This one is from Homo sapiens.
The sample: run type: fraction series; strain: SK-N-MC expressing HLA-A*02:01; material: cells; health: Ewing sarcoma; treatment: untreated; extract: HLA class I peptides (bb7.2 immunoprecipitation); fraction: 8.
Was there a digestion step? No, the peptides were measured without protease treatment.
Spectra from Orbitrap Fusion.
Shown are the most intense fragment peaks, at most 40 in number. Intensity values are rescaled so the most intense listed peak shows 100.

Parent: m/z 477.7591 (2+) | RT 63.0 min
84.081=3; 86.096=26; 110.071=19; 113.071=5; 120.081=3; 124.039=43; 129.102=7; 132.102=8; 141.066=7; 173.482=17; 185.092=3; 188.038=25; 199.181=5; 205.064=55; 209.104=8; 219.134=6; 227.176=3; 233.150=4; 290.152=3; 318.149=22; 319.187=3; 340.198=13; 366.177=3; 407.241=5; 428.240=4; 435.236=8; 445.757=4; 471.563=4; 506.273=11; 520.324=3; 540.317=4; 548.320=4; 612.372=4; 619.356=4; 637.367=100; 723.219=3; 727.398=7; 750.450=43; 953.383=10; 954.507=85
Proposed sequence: GM[+15.9949]LPSLHAL
Certainty: 99%
Chemical formula: C42H71N11O12S; Calculated monoisotopic mass: 953.5004 Da; Share of listed intensity explained: 71%; Bond coverage: 5 of 8; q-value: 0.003; Protein match: Sushi, von Willebrand factor type A, EGF and pentraxin domain-containing protein 1 (SVEP1, Q4LDE5); Location: 1443-1451
Marked peaks: 86.10 (imm(L/I)), 110.07 (imm(H)), 132.10 (y1), 141.07 (b2-CH4SO), 185.09 (int(PS)), 205.06 (b2), 209.10 (int(HA)), 290.15 (a3), 318.15 (b3), 319.19 (y6++), 340.20 (y3), 435.24 (int(PSLH)), 445.76 (prec-CH4SO++), 506.27 (int(PSLHA)), 540.32 (y5), 619.36 (y6-H2O), 637.37 (y6), 750.45 (y7), 954.51 (prec)